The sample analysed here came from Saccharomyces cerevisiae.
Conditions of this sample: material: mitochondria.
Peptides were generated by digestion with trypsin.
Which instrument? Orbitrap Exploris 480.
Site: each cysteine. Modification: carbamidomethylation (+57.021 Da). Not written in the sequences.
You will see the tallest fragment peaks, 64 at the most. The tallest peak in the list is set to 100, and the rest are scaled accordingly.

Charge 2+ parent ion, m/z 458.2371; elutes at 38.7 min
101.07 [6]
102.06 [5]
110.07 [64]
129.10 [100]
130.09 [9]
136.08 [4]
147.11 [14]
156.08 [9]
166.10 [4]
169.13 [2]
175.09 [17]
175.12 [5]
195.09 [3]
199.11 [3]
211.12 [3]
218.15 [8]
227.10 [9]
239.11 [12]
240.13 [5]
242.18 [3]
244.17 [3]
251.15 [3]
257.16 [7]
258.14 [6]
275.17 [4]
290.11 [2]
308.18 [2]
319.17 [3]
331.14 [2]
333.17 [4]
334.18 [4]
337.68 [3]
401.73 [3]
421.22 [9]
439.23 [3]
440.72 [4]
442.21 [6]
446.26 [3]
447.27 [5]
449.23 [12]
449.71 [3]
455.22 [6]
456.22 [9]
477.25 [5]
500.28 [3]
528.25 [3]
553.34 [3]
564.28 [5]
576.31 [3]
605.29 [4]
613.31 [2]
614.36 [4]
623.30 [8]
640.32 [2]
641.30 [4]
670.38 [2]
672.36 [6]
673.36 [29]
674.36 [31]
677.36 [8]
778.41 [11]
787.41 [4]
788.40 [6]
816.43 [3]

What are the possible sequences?
1. HTLSW(+15.99)QK | probable, 90%

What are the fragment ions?
147.11: y1
275.17: y2
477.25: y3
564.28: y4
677.36: y5
778.41: y6
239.11: b2
439.23: b4
641.30: b5
129.10: y1-H2O
130.09: y1-NH3
257.16: y2-H2O
258.14: y2-NH3
421.22: b4-H2O
623.30: b5-H2O
211.12: a2
613.31: a5
449.23: prec-H2O²⁺
101.07: Q immonium
110.07: H immonium